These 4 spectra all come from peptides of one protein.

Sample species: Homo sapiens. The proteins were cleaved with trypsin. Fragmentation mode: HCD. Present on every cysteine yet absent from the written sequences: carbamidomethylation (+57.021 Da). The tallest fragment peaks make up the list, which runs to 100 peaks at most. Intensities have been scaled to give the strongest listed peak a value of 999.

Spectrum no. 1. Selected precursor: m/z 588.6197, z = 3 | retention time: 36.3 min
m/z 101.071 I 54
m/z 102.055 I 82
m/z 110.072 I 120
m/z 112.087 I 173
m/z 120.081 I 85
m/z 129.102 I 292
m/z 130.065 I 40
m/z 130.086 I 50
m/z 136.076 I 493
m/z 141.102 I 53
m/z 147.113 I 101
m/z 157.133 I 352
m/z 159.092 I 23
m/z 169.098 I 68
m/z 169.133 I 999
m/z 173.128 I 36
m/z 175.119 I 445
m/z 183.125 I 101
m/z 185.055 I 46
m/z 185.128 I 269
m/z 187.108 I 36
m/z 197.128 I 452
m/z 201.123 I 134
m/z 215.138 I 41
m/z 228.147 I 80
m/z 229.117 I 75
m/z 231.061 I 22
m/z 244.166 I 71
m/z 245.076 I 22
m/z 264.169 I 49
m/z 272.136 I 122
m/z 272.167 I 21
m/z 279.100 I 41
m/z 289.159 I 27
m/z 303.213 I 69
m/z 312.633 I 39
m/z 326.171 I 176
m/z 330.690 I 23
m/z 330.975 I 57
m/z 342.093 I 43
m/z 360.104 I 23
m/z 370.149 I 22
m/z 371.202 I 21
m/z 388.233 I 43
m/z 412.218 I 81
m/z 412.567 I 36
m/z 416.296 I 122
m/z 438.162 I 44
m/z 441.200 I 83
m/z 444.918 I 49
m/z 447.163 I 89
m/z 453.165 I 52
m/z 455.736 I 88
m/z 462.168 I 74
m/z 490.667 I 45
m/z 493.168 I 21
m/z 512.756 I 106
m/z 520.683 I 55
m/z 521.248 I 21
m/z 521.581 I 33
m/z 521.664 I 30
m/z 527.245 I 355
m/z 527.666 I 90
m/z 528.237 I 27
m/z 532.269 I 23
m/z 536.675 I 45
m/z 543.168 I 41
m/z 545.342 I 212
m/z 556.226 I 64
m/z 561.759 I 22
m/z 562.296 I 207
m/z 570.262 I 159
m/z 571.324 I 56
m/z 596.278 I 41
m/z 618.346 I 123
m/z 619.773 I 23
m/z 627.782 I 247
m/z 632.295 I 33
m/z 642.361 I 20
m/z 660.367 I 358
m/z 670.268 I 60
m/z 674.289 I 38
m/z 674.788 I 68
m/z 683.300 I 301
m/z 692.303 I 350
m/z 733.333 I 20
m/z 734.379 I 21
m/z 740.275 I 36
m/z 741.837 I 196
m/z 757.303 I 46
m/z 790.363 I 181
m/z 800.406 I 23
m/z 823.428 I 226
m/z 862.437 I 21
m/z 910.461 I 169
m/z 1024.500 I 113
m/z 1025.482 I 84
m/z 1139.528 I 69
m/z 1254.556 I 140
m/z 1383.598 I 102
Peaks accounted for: 175.119 (y1+ +R) | 303.213 (y2+ +K) | 416.296 (y3+ +L) | 545.342 (y4+ +E) | 660.367 (y5+ +D) | 330.690 (y5++) | 823.428 (y6+ +Y) | 412.218 (y6++) | 910.461 (y7+ +S) | 455.736 (y7++) | 1024.500 (y8+ +N) | 512.756 (y8++) | 1139.528 (y9+ +D) | 1254.556 (y10+ +N[+0.9840]) | 627.782 (y10++) | 1383.598 (y11+ +E) | 692.303 (y11++) | 741.837 (y12++ +V) | 790.363 (y13++ +P) | 527.245 (y13+++) | 185.128 (b2+ +IA) | 642.361 (y5-H2O+) | 561.759 (y9-NH3++) | 683.300 (y11-H2O++) | 264.169 (b3-H2O+) | 157.133 (a2+) | 141.102 (int. AP-CO) | 169.098 (int. AP) | 169.133 (int. PV-CO) | 197.128 (int. PV) | 201.123 (int. VE-CO) | 229.117 (int. VE) | 231.061 (int. N[+0.9840]D) | 245.076 (int. EN[+0.9840]) | 326.171 (int. PVE) | 342.093 (int. EN[+0.9840]D-H2O) | 360.104 (int. EN[+0.9840]D) | 441.200 (int. PVEN[+0.9840]) | 556.226 (int. PVEN[+0.9840]D) | 670.268 (int. PVEN[+0.9840]DN) | 102.055 (imm(E)) | 112.087 (imm(R-NH3)) | 136.076 (imm(Y))
Proposed peptide: IAPVEN[+0.9840]DNSYDELKR
Probability correct: 99%

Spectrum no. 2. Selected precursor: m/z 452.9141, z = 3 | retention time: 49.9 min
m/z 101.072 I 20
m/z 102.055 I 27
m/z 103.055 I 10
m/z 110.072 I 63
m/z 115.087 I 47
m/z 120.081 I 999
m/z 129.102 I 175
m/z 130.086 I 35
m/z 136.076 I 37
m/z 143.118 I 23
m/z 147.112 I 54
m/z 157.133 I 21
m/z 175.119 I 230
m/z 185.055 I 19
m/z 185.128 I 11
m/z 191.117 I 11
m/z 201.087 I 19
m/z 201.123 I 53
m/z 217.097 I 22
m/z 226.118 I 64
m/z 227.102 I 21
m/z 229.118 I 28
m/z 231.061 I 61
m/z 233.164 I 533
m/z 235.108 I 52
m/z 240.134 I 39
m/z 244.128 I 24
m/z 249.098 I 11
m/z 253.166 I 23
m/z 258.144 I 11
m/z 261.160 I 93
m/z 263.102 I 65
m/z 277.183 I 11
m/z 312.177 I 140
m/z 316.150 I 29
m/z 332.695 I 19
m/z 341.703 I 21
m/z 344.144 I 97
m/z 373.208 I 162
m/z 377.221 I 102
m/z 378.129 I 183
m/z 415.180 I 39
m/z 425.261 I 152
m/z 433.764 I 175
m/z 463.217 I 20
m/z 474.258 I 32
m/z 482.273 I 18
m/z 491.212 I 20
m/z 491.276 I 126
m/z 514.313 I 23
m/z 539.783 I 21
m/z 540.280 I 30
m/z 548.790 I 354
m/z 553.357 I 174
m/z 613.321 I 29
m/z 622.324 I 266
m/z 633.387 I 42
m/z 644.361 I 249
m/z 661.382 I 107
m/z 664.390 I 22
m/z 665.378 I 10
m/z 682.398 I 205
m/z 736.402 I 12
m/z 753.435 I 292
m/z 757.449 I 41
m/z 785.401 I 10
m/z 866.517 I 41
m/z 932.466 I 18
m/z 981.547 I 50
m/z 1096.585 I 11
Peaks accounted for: 175.119 (y1+ +R) | 312.177 (y2+ +H) | 425.261 (y3+ +I) | 553.357 (y4+ +K) | 277.183 (y4++) | 682.398 (y5+ +E) | 341.703 (y5++) | 753.435 (y6+ +A) | 377.221 (y6++) | 866.517 (y7+ +L) | 433.764 (y7++) | 981.547 (y8+ +D) | 491.276 (y8++) | 548.790 (y9++ +D) | 622.324 (y10++ +F) | 261.160 (b2+ +LF) | 491.212 (b4+ +DD) | 932.466 (b8+) | 664.390 (y5-H2O+) | 665.378 (y5-NH3+) | 332.695 (y5-H2O++) | 736.402 (y6-NH3+) | 482.273 (y8-H2O++) | 539.783 (y9-H2O++) | 540.280 (y9-NH3++) | 613.321 (y10-H2O++) | 233.164 (a2+) | 463.217 (a4+) | 157.133 (int. LA-CO) | 185.128 (int. LA) | 201.087 (int. AE) | 201.123 (int. DL-CO) | 229.118 (int. DL) | 231.061 (int. DD) | 235.108 (int. FD-CO) | 240.134 (int. EK-H2O) | 258.144 (int. EK) | 263.102 (int. FD) | 344.144 (int. DDL) | 378.129 (int. FDD) | 415.180 (int. DDLA) | 102.055 (imm(E)) | 110.072 (imm(H)) | 120.081 (imm(F))
Proposed peptide: LFDDLAEKIHR
Probability correct: 99%

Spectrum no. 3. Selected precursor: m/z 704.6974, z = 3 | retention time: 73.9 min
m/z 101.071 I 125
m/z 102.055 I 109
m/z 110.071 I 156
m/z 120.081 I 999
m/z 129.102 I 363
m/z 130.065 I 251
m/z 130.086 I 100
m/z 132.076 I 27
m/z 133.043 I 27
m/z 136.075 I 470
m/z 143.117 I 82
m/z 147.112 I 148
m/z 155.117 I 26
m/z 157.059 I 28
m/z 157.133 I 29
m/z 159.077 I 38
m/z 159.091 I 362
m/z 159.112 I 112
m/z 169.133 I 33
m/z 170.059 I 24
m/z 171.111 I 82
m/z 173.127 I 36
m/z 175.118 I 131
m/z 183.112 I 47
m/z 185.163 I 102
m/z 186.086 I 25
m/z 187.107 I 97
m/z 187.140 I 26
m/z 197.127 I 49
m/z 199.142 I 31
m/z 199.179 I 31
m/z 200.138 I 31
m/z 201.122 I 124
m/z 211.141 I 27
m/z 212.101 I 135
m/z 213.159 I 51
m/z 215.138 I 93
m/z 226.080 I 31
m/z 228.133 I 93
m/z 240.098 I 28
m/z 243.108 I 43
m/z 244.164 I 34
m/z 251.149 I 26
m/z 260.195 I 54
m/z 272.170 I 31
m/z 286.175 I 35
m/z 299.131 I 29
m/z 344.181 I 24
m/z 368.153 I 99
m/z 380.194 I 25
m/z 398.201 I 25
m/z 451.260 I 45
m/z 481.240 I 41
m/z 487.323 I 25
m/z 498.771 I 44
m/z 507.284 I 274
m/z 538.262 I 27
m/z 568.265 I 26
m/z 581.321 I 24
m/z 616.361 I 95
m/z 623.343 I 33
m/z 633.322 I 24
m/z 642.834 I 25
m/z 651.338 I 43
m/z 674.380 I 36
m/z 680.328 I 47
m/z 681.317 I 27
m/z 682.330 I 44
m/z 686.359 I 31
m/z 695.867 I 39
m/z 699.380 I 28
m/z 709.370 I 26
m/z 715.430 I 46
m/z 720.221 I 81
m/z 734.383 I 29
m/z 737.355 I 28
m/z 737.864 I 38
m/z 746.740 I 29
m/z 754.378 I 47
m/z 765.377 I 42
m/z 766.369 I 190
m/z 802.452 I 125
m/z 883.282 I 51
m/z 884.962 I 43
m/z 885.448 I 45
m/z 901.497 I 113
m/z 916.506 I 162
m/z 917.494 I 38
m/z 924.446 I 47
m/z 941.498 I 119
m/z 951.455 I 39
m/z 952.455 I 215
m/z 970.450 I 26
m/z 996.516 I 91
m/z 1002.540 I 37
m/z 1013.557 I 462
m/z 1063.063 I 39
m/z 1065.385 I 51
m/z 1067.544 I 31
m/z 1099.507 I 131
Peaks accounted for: 147.112 (y1+ +K) | 260.195 (y2+ +L) | 187.140 (y3++ +I) | 487.323 (y4+ +N) | 244.164 (y4++) | 616.361 (y5+ +E) | 715.430 (y6+ +V) | 802.452 (y7+ +S) | 916.506 (y8+ +N) | 1013.557 (y9+ +P) | 507.284 (y9++) | 941.498 (y16++) | 368.153 (b3+ +TEH) | 481.240 (b4+ +L) | 538.262 (b5+ +G) | 651.338 (b6+ +L) | 766.369 (b7+ +N[+0.9840]) | 952.455 (b8+ +W) | 1099.507 (b9+ +F) | 129.102 (y1-H2O+) | 130.086 (y1-NH3+) | 996.516 (y9-NH3+) | 498.771 (y9-NH3++) | 633.322 (b6-H2O+) | 623.343 (a6+) | 924.446 (a8+) | 143.117 (int. LG-CO) | 159.112 (int. SV-CO) | 171.111 (int. LG) | 187.107 (int. SV) | 200.138 (int. NI-CO) | 212.101 (int. PN) | 228.133 (int. NI) | 251.149 (int. HL) | 299.131 (int. PNS) | 380.194 (int. EHL) | 398.201 (int. PNSV) | 102.055 (imm(E)) | 110.071 (imm(H)) | 120.081 (imm(F)) | 159.091 (imm(W))
Proposed peptide: TEHLGLN[+0.9840]WFPNSVENILK
Probability correct: 99%

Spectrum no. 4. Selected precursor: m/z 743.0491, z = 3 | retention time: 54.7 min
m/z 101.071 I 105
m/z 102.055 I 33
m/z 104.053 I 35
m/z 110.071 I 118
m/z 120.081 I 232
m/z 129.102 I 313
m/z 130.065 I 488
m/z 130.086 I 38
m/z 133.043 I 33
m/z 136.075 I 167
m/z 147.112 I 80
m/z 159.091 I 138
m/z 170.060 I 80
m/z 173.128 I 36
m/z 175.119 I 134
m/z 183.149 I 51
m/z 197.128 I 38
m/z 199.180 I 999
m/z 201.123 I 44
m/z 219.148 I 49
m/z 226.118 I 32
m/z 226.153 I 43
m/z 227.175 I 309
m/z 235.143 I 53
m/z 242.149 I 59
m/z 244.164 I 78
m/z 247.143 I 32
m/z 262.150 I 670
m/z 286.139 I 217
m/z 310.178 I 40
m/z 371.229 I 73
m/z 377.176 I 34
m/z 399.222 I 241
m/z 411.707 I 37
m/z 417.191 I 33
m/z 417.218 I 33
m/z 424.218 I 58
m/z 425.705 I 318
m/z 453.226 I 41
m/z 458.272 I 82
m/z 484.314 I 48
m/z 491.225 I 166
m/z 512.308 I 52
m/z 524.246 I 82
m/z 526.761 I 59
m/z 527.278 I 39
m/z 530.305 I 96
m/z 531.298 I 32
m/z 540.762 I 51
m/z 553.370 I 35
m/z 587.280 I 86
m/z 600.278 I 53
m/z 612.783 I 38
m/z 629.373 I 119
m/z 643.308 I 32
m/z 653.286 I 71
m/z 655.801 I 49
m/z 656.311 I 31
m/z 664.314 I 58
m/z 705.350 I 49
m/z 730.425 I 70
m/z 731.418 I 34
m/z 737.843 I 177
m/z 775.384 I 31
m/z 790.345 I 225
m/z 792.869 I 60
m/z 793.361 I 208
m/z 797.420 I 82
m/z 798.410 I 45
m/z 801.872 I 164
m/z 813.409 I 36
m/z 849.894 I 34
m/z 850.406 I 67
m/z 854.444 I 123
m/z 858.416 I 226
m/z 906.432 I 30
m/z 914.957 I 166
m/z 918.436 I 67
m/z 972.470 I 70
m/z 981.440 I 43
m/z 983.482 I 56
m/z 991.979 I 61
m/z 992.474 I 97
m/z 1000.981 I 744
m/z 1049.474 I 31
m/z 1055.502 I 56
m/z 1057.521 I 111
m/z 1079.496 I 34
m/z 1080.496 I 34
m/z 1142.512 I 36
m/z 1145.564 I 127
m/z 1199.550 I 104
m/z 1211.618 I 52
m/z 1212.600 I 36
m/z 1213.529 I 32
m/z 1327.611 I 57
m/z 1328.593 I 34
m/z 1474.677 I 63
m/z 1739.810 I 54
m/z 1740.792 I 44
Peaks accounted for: 175.119 (y1+ +R) | 262.150 (y2+ +S) | 377.176 (y3+ +D) | 524.246 (y4+ +F) | 653.286 (y5+ +E) | 790.345 (y6+ +H) | 918.436 (y7+ +K) | 1055.502 (y8+ +H) | 1199.550 (y10+ +GS) | 600.278 (y10++) | 1327.611 (y11+ +Q) | 664.314 (y11++) | 1474.677 (y12+ +F) | 737.843 (y12++) | 801.872 (y13++ +Q) | 858.416 (y14++ +L) | 914.957 (y15++ +L) | 972.470 (y16++ +D) | 1000.981 (y17++ +G) | 1057.521 (y18++ +I) | 705.350 (y18+++) | 227.175 (b2+ +II) | 399.222 (b4+ +GD) | 512.308 (b5+ +L) | 983.482 (b17++) | 655.801 (y11-NH3++) | 792.869 (y13-H2O++) | 793.361 (y13-NH3++) | 849.894 (y14-NH3++) | 991.979 (y17-H2O++) | 992.474 (y17-NH3++) | 199.180 (a2+) | 371.229 (a4+) | 484.314 (a5+) | 242.149 (int. LQ) | 286.139 (int. IGD) | 101.071 (imm(Q)) | 102.055 (imm(E)) | 110.071 (imm(H)) | 120.081 (imm(F))
Proposed peptide: IIGDLLQFQGSHKHEFDSR
Probability correct: 99%

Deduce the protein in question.
Proteasome activator complex subunit 4 (PSME4, Q14997).